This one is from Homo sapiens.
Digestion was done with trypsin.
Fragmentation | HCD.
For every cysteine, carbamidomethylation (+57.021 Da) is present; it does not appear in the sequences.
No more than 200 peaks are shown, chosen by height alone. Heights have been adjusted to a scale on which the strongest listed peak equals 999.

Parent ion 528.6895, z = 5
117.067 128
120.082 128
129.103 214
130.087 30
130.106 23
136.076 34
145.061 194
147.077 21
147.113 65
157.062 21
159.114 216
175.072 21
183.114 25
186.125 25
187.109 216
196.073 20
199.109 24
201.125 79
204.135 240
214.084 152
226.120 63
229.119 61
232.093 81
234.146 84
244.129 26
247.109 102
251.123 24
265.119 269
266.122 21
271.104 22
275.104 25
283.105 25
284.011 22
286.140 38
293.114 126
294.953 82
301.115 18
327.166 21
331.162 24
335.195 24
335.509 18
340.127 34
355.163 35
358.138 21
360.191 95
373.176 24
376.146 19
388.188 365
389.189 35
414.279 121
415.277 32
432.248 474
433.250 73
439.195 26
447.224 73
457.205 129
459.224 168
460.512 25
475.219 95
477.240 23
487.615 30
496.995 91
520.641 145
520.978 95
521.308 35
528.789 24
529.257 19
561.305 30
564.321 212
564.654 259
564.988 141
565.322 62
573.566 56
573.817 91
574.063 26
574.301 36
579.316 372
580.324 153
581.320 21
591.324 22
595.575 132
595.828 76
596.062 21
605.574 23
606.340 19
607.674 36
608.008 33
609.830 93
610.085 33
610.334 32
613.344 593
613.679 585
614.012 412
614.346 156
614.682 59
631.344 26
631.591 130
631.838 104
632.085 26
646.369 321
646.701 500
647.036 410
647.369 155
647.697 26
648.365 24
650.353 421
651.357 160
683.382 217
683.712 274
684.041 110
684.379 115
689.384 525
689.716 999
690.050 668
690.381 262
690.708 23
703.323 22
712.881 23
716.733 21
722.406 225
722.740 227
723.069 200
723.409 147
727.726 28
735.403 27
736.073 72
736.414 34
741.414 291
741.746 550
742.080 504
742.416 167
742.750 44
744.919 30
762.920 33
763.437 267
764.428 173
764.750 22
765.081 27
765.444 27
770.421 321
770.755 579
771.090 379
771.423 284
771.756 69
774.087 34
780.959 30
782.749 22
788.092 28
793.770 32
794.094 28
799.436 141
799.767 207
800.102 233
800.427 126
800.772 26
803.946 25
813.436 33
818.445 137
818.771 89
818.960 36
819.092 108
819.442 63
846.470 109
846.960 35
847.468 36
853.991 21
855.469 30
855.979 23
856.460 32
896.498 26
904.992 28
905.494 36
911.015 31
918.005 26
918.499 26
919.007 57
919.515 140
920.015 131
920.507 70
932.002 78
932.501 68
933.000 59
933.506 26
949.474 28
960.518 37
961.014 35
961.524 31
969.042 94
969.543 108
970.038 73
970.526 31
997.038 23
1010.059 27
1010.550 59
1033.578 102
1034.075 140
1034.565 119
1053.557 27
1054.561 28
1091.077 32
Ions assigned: y(1) at 147.113, y(2) at 204.135, y(3)^2 at 159.114, y(4) at 414.279, y(12)^3 at 487.615, y(13)^3 at 520.641, y(14)^3 at 564.321, y(15)^2 at 919.515, y(15)^3 at 613.344, y(16)^2 at 969.042, y(16)^3 at 646.369, y(17)^2 at 1033.578, y(17)^3 at 689.384, y(18)^3 at 722.406, y(19)^3 at 741.414, y(20)^3 at 770.421, y(21)^3 at 799.436, y(22)^3 at 818.445, b(2) at 187.109, b(3) at 244.129, b(4) at 331.162, b(6) at 475.219, b(8) at 703.323, b(10) at 949.474, y(1)-H2O at 129.103, y(1)-NH3 at 130.087, y(2)-H2O at 186.125, b(3)-H2O at 226.120, b(6)-H2O at 457.205, a(6) at 447.224, internal SGS-H2O at 214.084, internal SGS at 232.093, internal GVE at 286.140, internal SGVE at 373.176, immonium F at 120.082, immonium Y at 136.076, y(1)-H2O M+1 at 130.106, y(13)^3 M+1 at 520.978, y(13)^3 M+2 at 521.308, y(14)^3 M+1 at 564.654, y(14)^3 M+2 at 564.988, y(14)^3 M+3 at 565.322, y(15)^3 M+1 at 613.679, y(15)^3 M+2 at 614.012, y(15)^3 M+3 at 614.346, y(16)^3 M+1 at 646.701, y(16)^3 M+2 at 647.036, y(16)^3 M+3 at 647.369, y(17)^3 M+1 at 689.716, y(17)^3 M+2 at 690.050, y(17)^3 M+3 at 690.381, y(18)^3 M+1 at 722.740, y(18)^3 M+2 at 723.069, y(18)^3 M+3 at 723.409, y(19)^3 M+1 at 741.746, y(19)^3 M+2 at 742.080, y(19)^3 M+3 at 742.416, y(20)^3 M+1 at 770.755, y(20)^3 M+2 at 771.090, y(20)^3 M+3 at 771.423, y(21)^3 M+1 at 799.767, y(21)^3 M+2 at 800.102, y(15)^2 M+1 at 920.015, y(16)^2 M+1 at 969.543, y(16)^2 M+2 at 970.038, y(17)^2 M+1 at 1034.075
Suggested sequence: VSGSSGVEVFMVYNRTRVKEPIGK
Confidence: 99%
Elemental formula: C116H191N33O35S; Monoisotopic mass: 2638.3901 Da; Precursor error: +7.9 ppm; Share of listed intensity explained: 61%; Backbone bonds with an ion: 15 of 23; From protein: Protein-arginine deiminase type-1 (PADI1, Q9ULC6); Position in protein: 42-65; Measured neutral mass: 2638.411 Da; Order taken from the database: V1-S2, Y13-E20
Likely also present: EYLAFPTSK (2+), giving y(2) at 234.146, b(2) at 293.114, y(3) at 335.195, y(4) at 432.248, b(4) at 477.240, y(5) at 579.316, y(6) at 650.353, y(7) at 763.437